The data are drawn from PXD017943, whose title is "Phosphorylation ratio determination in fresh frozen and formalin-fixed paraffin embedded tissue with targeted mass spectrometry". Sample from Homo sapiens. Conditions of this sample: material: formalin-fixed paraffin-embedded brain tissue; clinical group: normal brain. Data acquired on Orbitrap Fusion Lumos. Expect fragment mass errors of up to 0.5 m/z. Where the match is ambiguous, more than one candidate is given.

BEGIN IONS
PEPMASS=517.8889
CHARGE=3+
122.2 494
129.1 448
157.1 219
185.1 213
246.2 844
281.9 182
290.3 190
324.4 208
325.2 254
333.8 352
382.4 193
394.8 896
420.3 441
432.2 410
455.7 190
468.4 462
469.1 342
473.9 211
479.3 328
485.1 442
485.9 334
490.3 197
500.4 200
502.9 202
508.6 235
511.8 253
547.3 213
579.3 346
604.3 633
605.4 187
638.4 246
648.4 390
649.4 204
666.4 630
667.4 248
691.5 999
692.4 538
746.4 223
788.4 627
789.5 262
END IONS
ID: AGS[Phospho]RPQSPSGDADAR
Match confidence: likely
Close rivals: AGSRPQS[Phospho]PSGDADAR - unlikely
The peaks do not settle the modification site.
Protein's organism: Homo sapiens
What each peak is for the leading candidate:
| m/z | ion |
|---|---|
| 129.1 | b2 |
| 157.1 | y1-H2O |
| 246.2 | y2 |
| 290.3 | b6-H3PO4++ |
| 333.8 | b7-H3PO4++ |
| 382.4 | b8-H3PO4++ |
| 394.8 | y8++ |
| 432.2 | y4 |
| 485.1 | precursor-H3PO4+++ |
| 547.3 | y5 |
| 579.3 | b6-H3PO4 |
| 604.3 | y6 |
| 605.4 | y6 isotope |
| 666.4 | b7-H3PO4 |
| 667.4 | b7-H3PO4 isotope |
| 691.5 | y7 |
| 692.4 | y7 isotope |
| 788.4 | y8 |
| 789.5 | y8 isotope |